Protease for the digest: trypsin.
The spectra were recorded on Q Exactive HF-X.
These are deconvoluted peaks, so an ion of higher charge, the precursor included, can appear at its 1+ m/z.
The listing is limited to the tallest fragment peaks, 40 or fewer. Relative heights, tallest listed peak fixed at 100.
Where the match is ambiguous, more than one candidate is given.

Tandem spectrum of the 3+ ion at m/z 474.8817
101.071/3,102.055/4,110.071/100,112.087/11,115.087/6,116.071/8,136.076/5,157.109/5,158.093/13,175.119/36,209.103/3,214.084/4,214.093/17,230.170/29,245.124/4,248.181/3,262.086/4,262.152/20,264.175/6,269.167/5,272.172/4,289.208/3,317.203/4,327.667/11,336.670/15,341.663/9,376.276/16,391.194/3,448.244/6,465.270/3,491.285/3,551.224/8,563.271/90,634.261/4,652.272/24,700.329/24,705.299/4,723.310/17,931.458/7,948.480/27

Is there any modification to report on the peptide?
Yes (a TMT 6/10/11-plex tag on the N-terminus and carbamidomethylation on C7).

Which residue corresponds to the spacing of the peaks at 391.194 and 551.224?
Here the gap is 160.030, a match for cysteine (C) with carbamidomethylation with its residue mass of 160.031.

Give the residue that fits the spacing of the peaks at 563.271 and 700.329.
Taking the difference yields 137.058, in agreement with histidine (H), residue mass 137.059.

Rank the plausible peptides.
[TMT6plex]-SMDHATC[Carbamidomethyl]ESR (confidence 99%)

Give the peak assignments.
110.071  imm H
563.271  b3+
175.119  y1+
230.170  intact tag
652.272  y5+
700.329  b4+
262.152  y2+
723.310  y6+
158.093  y1-NH3+
112.087  imm R-NH3
341.663  b4-H2O++
551.224  y4+
448.244  b2+
157.109  y1-H2O+
262.086  int. TC[Carbamidomethyl]
102.055  imm E
705.299  y6-H2O+
317.203  b1+
245.124  y2-NH3+
634.261  y5-H2O+
391.194  y3+
209.103  int. HA
289.208  a1+